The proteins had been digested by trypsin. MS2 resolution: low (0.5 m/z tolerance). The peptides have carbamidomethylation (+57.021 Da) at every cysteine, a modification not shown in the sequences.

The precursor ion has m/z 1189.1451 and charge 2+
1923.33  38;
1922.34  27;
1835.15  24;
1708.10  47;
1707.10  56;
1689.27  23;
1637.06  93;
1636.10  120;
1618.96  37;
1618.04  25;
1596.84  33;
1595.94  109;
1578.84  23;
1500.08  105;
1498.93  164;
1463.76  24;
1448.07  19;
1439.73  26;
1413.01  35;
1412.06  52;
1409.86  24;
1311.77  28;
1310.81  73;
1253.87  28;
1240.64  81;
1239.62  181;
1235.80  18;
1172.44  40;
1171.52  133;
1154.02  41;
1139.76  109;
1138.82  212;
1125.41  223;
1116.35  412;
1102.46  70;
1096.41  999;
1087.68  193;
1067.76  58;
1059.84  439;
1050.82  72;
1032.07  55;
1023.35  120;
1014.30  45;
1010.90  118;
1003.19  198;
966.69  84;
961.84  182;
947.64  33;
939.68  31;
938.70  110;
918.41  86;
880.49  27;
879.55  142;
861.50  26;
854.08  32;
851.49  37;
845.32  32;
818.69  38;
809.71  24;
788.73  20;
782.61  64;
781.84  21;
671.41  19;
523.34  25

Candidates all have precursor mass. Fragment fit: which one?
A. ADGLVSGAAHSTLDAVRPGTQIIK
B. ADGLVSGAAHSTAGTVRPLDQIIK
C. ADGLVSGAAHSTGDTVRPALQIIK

Option: C; peptide: ADGLVSGAAHSTGDTVRPALQIIK. b and y ion matches: 22 for A, 24 for B and 28 for C.

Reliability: near certain, 99%
Peak annotations:
782.61  y(7)
938.70  y(8)
1138.82  y(10)
1253.87  y(11)
1310.81  y(12)
1498.93  y(14)
1636.10  y(15)
818.69  y(15)++
1707.10  y(16)
854.08  y(16)++
1835.15  y(18)
918.41  y(18)++
961.84  y(19)++
1096.41  y(22)++
671.41  b(8)
879.55  b(10)
966.69  b(11)
1239.62  b(14)
1439.73  b(16)
1595.94  b(17)
1003.19  b(21)++
1059.84  b(22)++
1116.35  b(23)++
1235.80  y(11)-H2O
1618.04  y(15)-H2O
1618.96  y(15)-NH3
861.50  b(10)-H2O
1578.84  b(17)-NH3
851.49  a(10)
880.49  b(10) M+1
939.68  y(8) M+1
1139.76  y(10) M+1
1240.64  b(14) M+1
1311.77  y(12) M+1
1500.08  y(14) M+1
1596.84  b(17) M+1
1637.06  y(15) M+1
1708.10  y(16) M+1